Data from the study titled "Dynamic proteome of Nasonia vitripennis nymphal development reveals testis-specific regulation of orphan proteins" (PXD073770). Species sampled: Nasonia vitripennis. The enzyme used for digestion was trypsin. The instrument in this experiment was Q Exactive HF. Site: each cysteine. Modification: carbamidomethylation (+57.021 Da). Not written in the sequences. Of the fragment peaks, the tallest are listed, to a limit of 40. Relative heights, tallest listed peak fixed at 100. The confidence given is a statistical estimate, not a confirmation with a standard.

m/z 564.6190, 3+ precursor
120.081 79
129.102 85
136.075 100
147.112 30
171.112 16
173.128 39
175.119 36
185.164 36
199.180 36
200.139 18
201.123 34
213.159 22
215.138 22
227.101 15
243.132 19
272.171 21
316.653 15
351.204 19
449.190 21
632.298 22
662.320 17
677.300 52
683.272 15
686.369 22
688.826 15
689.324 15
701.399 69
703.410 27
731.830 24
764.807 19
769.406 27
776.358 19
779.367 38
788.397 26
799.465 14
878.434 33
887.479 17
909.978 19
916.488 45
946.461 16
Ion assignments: 175.119 y1, 449.190 y3, 677.300 y5, 776.358 y6, 769.406 b7, 689.324 y11-H2O++, 120.081 imm. F
Assignment: KPAEITEFVLDNCR
Match confidence: probable, 90%
Elemental formula: C73H118N20O24S
Precursor mass error: +0.2 ppm
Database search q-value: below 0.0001
Precursor neutral mass: 1690.835 Da
Residues whose order the peaks leave open: K1-E7, L10-D11, N12-C13